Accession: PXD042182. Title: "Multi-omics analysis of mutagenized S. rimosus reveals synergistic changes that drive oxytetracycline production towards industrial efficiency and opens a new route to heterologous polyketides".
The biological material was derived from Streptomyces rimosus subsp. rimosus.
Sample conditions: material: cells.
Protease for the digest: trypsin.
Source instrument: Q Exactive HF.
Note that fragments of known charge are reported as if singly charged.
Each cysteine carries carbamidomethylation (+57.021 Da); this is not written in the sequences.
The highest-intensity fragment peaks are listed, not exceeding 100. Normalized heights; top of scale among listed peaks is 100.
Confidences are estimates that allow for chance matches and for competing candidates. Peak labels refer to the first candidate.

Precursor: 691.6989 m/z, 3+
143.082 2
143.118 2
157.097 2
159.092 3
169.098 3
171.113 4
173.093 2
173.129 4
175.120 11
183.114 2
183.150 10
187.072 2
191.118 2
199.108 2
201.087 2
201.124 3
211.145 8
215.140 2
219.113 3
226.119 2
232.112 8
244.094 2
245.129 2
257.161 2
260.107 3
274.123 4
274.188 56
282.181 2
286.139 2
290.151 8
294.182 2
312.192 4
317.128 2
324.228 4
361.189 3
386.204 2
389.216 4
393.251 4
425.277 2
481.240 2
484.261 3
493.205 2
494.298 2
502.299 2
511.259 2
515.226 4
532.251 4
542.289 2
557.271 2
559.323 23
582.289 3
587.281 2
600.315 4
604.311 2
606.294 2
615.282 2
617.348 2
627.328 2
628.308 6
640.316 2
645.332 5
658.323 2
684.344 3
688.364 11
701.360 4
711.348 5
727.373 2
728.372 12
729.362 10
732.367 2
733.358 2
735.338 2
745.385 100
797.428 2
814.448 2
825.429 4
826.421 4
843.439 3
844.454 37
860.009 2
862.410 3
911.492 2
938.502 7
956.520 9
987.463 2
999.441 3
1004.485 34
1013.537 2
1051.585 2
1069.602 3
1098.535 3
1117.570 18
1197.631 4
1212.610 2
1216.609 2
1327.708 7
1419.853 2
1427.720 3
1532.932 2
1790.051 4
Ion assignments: y(1)+ at 175.120; y(2)+ at 274.188; y(3)+ at 389.216; y(4)+ at 502.299; y(5)+ at 559.323; y(6)+ at 688.364; y(7)+ at 745.385; y(8)+ at 844.454; y(9)+ at 1004.485; y(10)+ at 1117.570; y(12)+ at 1327.708; b(2)+ at 143.082; b(3)+ at 290.151; b(4)+ at 361.189; b(6)+ at 532.251; b(7)+ at 645.332; b(9)+ at 843.439; b(10)+ at 956.520; b(11)+ at 1069.602; y(2)-NH3+ at 257.161; y(5)-NH3+ at 542.289; y(7)-H2O+ at 727.373; y(9)-NH3+ at 987.463; b(6)-NH3+ at 515.226; b(7)-H2O+ at 627.328; b(7)-NH3+ at 628.308; b(8)-H2O+ at 728.372; b(8)-NH3+ at 729.362; b(9)-H2O+ at 825.429; b(12)-NH3+ at 1212.610; int(GL-CO) at 143.118; int(VG) at 157.097; int(GL) at 171.113; int(PI-CO) at 183.150; int(GE) at 187.072; int(AF-CO) at 191.118; int(TP) at 199.108; int(PI) at 211.145; int(LT) at 215.140; int(AF) at 219.113; int(CV-CO) at 232.112; int(GEG) at 244.094; int(CV) at 260.107; int(LC) at 274.123; int(VGE) at 286.139; int(LTP-H2O) at 294.182; int(LTP) at 312.192; int(CVG) at 317.128; int(PIL) at 324.228; int(NGLT) at 386.204; int(LTPI) at 425.277; int(PILC) at 484.261
Leading candidate: AAFANGLTPILCVGEGLDVR (secure)
Chemical formula: C91H149N25O28S; Theoretical neutral mass: 2072.0725 Da; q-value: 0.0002; Organism: Streptomyces rimosus; Measured neutral mass: 2072.075 Da; Order taken from the database: N5-G6